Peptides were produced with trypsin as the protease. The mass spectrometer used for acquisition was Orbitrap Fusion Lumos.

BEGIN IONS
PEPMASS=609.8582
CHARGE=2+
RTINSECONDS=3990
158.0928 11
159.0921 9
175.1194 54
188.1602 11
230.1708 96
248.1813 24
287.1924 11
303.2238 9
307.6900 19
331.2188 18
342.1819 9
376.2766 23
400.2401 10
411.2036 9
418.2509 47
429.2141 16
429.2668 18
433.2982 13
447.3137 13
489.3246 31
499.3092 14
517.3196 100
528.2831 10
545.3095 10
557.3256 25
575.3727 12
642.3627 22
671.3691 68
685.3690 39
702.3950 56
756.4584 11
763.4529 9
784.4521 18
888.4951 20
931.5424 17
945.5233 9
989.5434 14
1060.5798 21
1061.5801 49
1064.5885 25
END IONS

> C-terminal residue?
Arginine, R.

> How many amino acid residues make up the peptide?
A total of 9 residues.

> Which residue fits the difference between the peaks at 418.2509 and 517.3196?
Delta = 99.0687; match: valine (V) (residue mass 99.0684).

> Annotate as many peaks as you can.
158.0928 [y1-17], 175.1194 [y1], 230.1708 [tag ion], 303.2238 [a1], 331.2188 [b1], 342.1819 [internal PPF], 400.2401 [b2-18], 418.2509 [b2], 429.2141 [internal PPFS], 489.3246 [a3], 499.3092 [b3-18], 517.3196 [b3], 528.2831 [internal PPFSV], 685.3690 [y6-17], 702.3950 [y6], 888.4951 [y8], 945.5233 [b7]

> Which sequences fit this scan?
* (tmt)-TSVPPFSVR (high, 99%)

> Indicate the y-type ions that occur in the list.
y1, y6 and y8.